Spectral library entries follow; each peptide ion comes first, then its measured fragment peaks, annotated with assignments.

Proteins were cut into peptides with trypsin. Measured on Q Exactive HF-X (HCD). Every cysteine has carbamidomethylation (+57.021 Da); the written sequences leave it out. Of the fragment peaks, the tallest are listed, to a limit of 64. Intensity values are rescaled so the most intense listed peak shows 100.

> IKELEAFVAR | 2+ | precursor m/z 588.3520
(102.057 4) E immonium
(103.832 2)
(110.073 5)
(120.083 3) F immonium
(129.104 82)
(130.067 2)
(136.078 99)
(147.115 4)
(157.099 2)
(158.094 2) y1-NH3
(159.094 9)
(166.064 9)
(174.090 3)
(175.122 12) y1
(185.168 2)
(187.147 3)
(197.167 3)
(202.085 2)
(207.128 4)
(215.142 4)
(235.123 18)
(240.137 4)
(242.190 12) b2
(249.163 100)
(267.120 3)
(277.159 56)
(286.144 6)
(299.143 8)
(300.924 3)
(327.139 4)
(329.196 5)
(345.227 2) y3
(353.221 2) b3-H2O
(371.235 12) b3
(386.220 4)
(393.197 7)
(395.203 4)
(399.231 4)
(440.224 12)
(458.242 6)
(492.302 5) y4
(522.241 10)
(523.293 2) y9-NH3 2+
(531.808 24) y9 2+
(559.291 25)
(563.339 14) y5
(623.290 40)
(672.377 23)
(692.383 17) y6
(714.358 2)
(718.363 3)
(730.363 3)
(736.375 27)
(787.381 8)
(805.469 25) y7
(817.436 2)
(835.443 51)
(899.441 38)
(916.505 5) y8-H2O
(934.513 57) y8
(940.464 18)
(973.475 2)
(998.503 6)
(1062.499 5)
Conf.: 99%

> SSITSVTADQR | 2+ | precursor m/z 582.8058
(101.073 6) Q immonium
(102.057 5)
(110.073 19)
(129.068 5)
(129.104 30)
(130.088 7)
(136.078 13)
(147.079 8) a2
(147.115 12)
(157.136 7)
(169.136 5)
(171.079 5)
(173.131 8) internal-SI-CO
(175.074 15) b2
(175.122 20) y1
(178.056 6)
(187.148 9) internal-IT-CO
(197.131 9) internal-IT-H2O
(201.090 6)
(201.127 7) internal-SI
(215.143 13) internal-IT
(242.153 5)
(248.164 12)
(270.149 45) b3-H2O
(284.092 8)
(284.165 9) internal-SIT-H2O
(288.160 11) b3
(300.944 8)
(302.176 5) internal-SIT
(303.182 81) y2
(327.134 18)
(331.129 6)
(334.192 4)
(355.129 18)
(371.199 9) b4-H2O
(389.209 18) b4
(418.208 7) y3
(426.222 5)
(440.221 10)
(458.233 9) b5-H2O
(484.170 8)
(486.768 4) y9-H2O 2+
(489.251 17) y4
(499.238 7)
(525.294 7)
(535.326 6)
(564.296 6)
(573.286 5)
(573.807 6)
(574.319 5)
(590.298 79) y5
(591.315 17)
(688.357 8)
(689.367 42) y6
(776.402 78) y7
(818.427 9)
(835.435 9)
(859.438 6) y8-H2O
(877.450 100) y8
(889.495 6)
(917.494 9)
(938.451 7)
(979.478 6)
(990.543 7) y9
Conf.: 99%

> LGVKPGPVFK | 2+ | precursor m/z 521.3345
(102.057 9)
(110.073 18)
(120.083 13) F immonium
(129.104 49) y1-H2O
(130.088 12) y1-NH3
(136.078 6)
(143.120 20) a2
(147.115 20) y1
(169.136 6)
(171.116 9) b2
(175.122 4)
(181.112 5)
(183.116 21)
(183.152 10)
(185.132 5)
(187.147 8)
(197.131 7)
(201.126 27)
(209.107 12)
(210.090 4)
(211.111 10)
(215.142 6)
(228.101 13)
(229.122 7)
(237.127 6)
(246.112 6)
(256.097 21)
(261.160 6)
(262.143 9)
(266.165 6)
(267.120 10)
(274.107 24)
(284.177 14)
(294.185 13) y2
(312.141 5)
(323.175 4)
(333.194 8)
(340.153 5)
(341.188 12)
(351.209 5)
(358.213 100)
(369.182 8)
(398.217 7)
(440.220 5)
(446.279 12)
(464.790 5) y9 2+
(470.258 6)
(473.243 9)
(512.270 5)
(559.365 14)
(571.307 18)
(586.328 17)
(644.386 26) y6
(657.366 52)
(684.394 8)
(748.484 6) b8
(770.451 16)
(772.484 5) y7
(795.429 5)
(813.437 14)
(831.482 10)
(834.481 6)
(870.498 18)
(905.520 5)
Conf.: 99%

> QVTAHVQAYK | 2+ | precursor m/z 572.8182
(100.078 29)
(102.057 20)
(110.073 43) H immonium
(117.104 26)
(127.089 17)
(129.104 50) y1-H2O
(130.088 18) y1-NH3
(136.078 14) Y immonium
(145.099 57)
(147.115 21) y1
(155.084 24)
(173.095 42)
(175.124 14)
(182.132 12)
(183.115 15)
(200.142 32) a2
(203.106 22)
(231.101 13)
(244.098 15)
(253.097 25)
(260.109 11)
(284.128 17)
(288.207 10)
(310.183 13) y2
(453.216 11)
(472.925 11)
(479.281 11)
(493.274 10)
(509.937 24)
(515.942 11)
(538.284 11)
(540.782 28)
(543.620 12)
(549.624 54)
(549.959 11)
(552.287 13)
(552.951 12)
(563.814 38) parent-H2O 2+
(564.307 57) parent-NH3 2+
(567.302 27)
(567.636 11)
(602.329 48)
(604.314 68)
(608.344 10) y5
(651.863 27)
(700.376 19)
(708.886 61)
(715.356 13)
(733.358 100)
(745.411 12) y6
(755.892 10)
(764.404 34)
(773.408 84)
(795.368 13)
(818.423 12) b8-NH3
(823.932 27)
(828.465 14)
(832.428 36)
(882.399 20)
(884.396 37)
(886.481 10)
(917.497 29) y8
(960.523 15)
(1075.551 24)
Conf.: 99%